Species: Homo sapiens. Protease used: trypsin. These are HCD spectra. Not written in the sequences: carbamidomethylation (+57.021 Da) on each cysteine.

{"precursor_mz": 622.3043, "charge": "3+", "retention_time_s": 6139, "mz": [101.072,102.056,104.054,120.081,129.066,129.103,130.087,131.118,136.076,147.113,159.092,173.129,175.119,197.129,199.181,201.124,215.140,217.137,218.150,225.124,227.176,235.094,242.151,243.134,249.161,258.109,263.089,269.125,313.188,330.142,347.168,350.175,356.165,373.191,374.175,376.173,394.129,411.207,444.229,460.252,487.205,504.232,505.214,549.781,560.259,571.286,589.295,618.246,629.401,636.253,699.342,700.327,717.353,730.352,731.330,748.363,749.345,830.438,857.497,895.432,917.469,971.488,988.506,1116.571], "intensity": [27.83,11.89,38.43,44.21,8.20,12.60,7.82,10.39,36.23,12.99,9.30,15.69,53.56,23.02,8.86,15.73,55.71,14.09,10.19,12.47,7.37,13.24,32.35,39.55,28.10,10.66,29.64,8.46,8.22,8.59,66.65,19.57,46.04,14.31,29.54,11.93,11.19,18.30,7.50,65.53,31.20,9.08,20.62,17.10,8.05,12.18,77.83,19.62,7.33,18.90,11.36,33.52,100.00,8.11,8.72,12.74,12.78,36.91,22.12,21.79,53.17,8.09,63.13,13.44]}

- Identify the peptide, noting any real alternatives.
  ELMMMLQASLQEIGDR (99%)

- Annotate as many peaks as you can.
  - imm. Q, 101.072
- a1, 102.056
- imm. M, 104.054
- SL-CO internal, 173.129
- y1, 175.119
- SL internal, 201.124
- a2, 215.140
- b2-H2O, 225.124
- MM-CO internal, 235.094
- LQ internal, 242.151
- b2, 243.134
- QE internal, 258.109
- MM internal, 263.089
- LQA internal, 313.188
- y3-NH3, 330.142
- y3, 347.168
- y6-H2O^2, 350.175
- b3-H2O, 356.165
- MLQ internal, 373.191
- b3, 374.175
- LMM internal, 376.173
- MMM internal, 394.129
- MLQA internal, 444.229
- y4, 460.252
- b4-H2O, 487.205
- MMLQ internal, 504.232
- b4, 505.214
- y10-H2O^2, 549.781
- y5-H2O, 571.286
- y5, 589.295
- b5-H2O, 618.246
- b5, 636.253
- y6-H2O, 699.342
- y6-NH3, 700.327
- y6, 717.353
- b6-H2O, 731.330
- b6, 749.345
- y7, 830.438
- y8, 917.469
- y9-NH3, 971.488
- y9, 988.506
- y10, 1116.571

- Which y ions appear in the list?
  y1, y3, y4, y5, y6, y7, y8, y9 and y10.

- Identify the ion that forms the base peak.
  The ion y6 accounts for m/z 717.353: the last 6 residues (QEIGDR), charge 1+.